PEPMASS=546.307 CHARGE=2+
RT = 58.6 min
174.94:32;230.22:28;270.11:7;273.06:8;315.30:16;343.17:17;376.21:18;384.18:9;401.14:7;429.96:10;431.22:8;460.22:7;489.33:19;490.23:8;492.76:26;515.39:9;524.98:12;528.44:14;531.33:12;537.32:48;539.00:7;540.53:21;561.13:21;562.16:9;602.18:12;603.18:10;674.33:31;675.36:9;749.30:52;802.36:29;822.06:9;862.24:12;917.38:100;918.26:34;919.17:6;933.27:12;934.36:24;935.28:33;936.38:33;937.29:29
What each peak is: 174.94 y1; 273.06 y2-NH3; 315.30 a1; 343.17 b1; 401.14 y3-NH3; 531.33 y4; 537.32 prec-H2O^2+; 561.13 b3; 562.16 b3 13C; 674.33 b4; 675.36 b4 13C; 749.30 y6; 802.36 b5; 917.38 b6; 918.26 b6 13C
Top candidate: (+229.16)-LSMLQDR [75%]; else (+229.16)-ISMIQDR [20%]
These differ only by I and L, which have the same mass.
Observed mass: 1090.599 Da

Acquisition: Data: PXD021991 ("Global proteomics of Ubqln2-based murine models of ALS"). Organisms in this study: Homo sapiens and Mus musculus. Sample details: material: hippocampus; tmt channels: Ubqln2 knockout and wild type littermates mixed; method: TMT10-plex SPS-MS3, Orbitrap Fusion; fraction: 9. The protein sample was treated with trypsin for digestion. Precursor fragmentation: CID. Fragment m/z values are accurate only to about 0.5.